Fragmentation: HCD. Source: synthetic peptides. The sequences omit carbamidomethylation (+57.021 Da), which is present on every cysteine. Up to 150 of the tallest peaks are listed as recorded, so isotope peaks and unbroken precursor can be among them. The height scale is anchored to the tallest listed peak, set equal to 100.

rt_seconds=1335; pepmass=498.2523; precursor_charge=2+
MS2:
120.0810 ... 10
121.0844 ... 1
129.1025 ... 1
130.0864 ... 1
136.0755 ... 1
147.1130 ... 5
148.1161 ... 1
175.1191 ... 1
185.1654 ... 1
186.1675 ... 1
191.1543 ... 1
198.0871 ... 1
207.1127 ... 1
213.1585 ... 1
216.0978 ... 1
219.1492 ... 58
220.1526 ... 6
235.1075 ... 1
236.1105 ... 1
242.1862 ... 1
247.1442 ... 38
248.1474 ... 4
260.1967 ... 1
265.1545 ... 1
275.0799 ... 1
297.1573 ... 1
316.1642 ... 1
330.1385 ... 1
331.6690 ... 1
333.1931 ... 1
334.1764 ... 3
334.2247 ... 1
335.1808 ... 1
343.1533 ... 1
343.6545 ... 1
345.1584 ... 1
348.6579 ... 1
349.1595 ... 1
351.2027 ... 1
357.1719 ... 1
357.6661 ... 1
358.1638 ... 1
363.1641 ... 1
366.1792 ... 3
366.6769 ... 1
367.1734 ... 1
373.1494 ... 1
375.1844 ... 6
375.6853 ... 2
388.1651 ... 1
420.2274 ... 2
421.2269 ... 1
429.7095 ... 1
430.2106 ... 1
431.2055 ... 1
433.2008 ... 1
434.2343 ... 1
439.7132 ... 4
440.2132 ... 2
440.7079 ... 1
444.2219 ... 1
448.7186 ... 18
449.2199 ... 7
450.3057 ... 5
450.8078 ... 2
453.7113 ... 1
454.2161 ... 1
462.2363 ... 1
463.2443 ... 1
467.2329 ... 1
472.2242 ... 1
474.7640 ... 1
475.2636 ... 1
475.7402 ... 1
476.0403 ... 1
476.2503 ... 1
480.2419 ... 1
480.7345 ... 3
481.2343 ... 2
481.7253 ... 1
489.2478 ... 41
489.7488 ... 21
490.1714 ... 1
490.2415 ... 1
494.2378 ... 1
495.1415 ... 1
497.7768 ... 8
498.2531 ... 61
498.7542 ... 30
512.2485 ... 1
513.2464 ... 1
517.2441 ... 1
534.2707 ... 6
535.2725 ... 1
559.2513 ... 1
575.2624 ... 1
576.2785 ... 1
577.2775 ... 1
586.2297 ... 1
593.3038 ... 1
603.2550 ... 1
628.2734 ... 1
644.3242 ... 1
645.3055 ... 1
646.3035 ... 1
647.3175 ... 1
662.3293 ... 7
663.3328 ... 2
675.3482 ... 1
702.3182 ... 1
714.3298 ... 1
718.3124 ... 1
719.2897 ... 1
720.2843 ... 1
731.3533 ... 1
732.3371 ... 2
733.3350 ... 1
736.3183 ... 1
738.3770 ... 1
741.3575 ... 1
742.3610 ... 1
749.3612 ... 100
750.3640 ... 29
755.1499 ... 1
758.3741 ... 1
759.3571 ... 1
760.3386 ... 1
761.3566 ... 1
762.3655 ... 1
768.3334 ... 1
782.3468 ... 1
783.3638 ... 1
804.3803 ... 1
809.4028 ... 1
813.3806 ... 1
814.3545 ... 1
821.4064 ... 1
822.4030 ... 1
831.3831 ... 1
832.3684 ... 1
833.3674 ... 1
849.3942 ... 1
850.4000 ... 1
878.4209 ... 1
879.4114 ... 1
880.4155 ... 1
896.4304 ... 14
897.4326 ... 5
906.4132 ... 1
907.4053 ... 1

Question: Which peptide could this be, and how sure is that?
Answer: VFSQNCIK
Confidence: 0.99

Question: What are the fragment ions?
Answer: F immonium (120.0810), F immonium M+1 (121.0844), y1-H2O (129.1025), y1-NH3 (130.0864), y1 (147.1130), y1 M+1 (148.1161), int(SQ-H2O) (198.0871), int(FS-CO) (207.1127), int(SQ) (216.0978), a2 (219.1492), a2 M+1 (220.1526), int(FS) (235.1075), int(FS) M+1 (236.1105), y2-H2O (242.1862), b2 (247.1442), b2 M+1 (248.1474), y2 (260.1967), int(NC) (275.0799), b3-H2O (316.1642), int(SQN) (330.1385), y5²⁺ (331.6690), b3 (334.1764), b3 M+1 (335.1808), int(FSQ-H2O) (345.1584), int(FSQ) (363.1641), y6-H2O²⁺ (366.1792), y6²⁺ (375.1844), y6²⁺ M+1 (375.6853), int(NCI) (388.1651), y3 (420.2274), y3 M+1 (421.2269), y7-H2O²⁺ (439.7132), y7-H2O²⁺ M+1 (440.2132), b4-H2O (444.2219), y7²⁺ (448.7186), y7²⁺ M+1 (449.2199), b4 (462.2363), b4 M+1 (463.2443), precursor-H2O²⁺ (489.2478), precursor-H2O²⁺ M+1 (489.7488), int(SQNC) (490.1714), precursor²⁺ (498.2531), precursor²⁺ M+1 (498.7542), y4-NH3 (517.2441), y4 (534.2707), y4 M+1 (535.2725), b5-NH3 (559.2513), b5 (576.2785), b5 M+1 (577.2775), y5-NH3 (645.3055), y5-NH3 M+1 (646.3035), y5 (662.3293), y5 M+1 (663.3328), y6-H2O (731.3533), y6-NH3 (732.3371), y6-NH3 M+1 (733.3350), y6 (749.3612), y6 M+1 (750.3640), b7-H2O (831.3831), b7-NH3 (832.3684), b7-NH3 M+1 (833.3674), b7 (849.3942), b7 M+1 (850.4000), y7-H2O (878.4209), y7-NH3 (879.4114), y7-NH3 M+1 (880.4155), y7 (896.4304), y7 M+1 (897.4326)

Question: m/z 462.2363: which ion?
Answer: Ion b4 is the peak at m/z 462.2363: the first 4 residues (VFSQ), charge 1+.

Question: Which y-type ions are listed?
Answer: y1, y2, y3, y4, y5, y6 and y7.